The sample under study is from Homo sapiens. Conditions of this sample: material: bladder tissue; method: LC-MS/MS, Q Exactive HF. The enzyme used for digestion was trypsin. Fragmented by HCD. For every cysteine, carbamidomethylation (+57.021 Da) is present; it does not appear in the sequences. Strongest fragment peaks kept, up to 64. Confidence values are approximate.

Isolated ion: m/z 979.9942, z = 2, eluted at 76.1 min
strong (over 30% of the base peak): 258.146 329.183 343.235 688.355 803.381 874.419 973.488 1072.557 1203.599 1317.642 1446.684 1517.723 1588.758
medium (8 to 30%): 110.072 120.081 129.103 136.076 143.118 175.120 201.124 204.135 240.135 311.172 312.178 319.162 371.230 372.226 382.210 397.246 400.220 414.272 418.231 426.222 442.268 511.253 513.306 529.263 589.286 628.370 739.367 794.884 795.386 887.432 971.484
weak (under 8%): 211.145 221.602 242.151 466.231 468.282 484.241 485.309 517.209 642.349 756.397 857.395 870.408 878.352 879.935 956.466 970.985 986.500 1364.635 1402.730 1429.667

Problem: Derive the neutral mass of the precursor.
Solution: Subtract 1.00728 from the m/z and multiply the result by 2: 1957.974 Da.

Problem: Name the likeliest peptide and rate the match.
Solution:
1. LSGIAAENMVVADVYNHR | 0.99

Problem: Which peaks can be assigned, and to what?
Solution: 175.120 = y1 +R, 312.178 = y2 +H, 426.222 = y3 +N, 589.286 = y4 +Y, 688.355 = y5 +V, 803.381 = y6 +D, 874.419 = y7 +A, 973.488 = y8 +V, 1072.557 = y9 +V, 1203.599 = y10 +M, 1317.642 = y11 +N, 1446.684 = y12 +E, 1517.723 = y13 +A, 1588.758 = y14 +A, 794.884 = y14^2, 879.935 = y16^2 +GI, 201.124 = b2 +LS, 258.146 = b3 +G, 371.230 = b4 +I, 442.268 = b5 +A, 513.306 = b6 +A, 642.349 = b7 +E, 756.397 = b8 +N, 887.432 = b9 +M, 986.500 = b10 +V, 857.395 = y7-17, 956.466 = y8-17, 1429.667 = y12-17, 240.135 = b3-18, 739.367 = b8-17, 870.408 = b9-17, 343.235 = a4, 414.272 = a5, 485.309 = a6, 970.985 = precursor-18^2, 971.484 = precursor-17^2, 242.151 = GIA internal, 329.183 = SGIA internal, 110.072 = immonium H, 136.076 = immonium Y, 795.386 = y14^2 isotope

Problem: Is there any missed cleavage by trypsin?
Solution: No site was missed.

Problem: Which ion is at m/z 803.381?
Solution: The peak at m/z 803.381 comes from y6, that is, the last 6 residues (DVYNHR), charge 1+.

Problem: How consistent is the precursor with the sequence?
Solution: Calculation gives m/z 979.9913, hence an error of +3.0 ppm.

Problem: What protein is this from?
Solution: Ubiquitin carboxyl-terminal hydrolase 4 (USP4, Q13107), residues 525 to 542.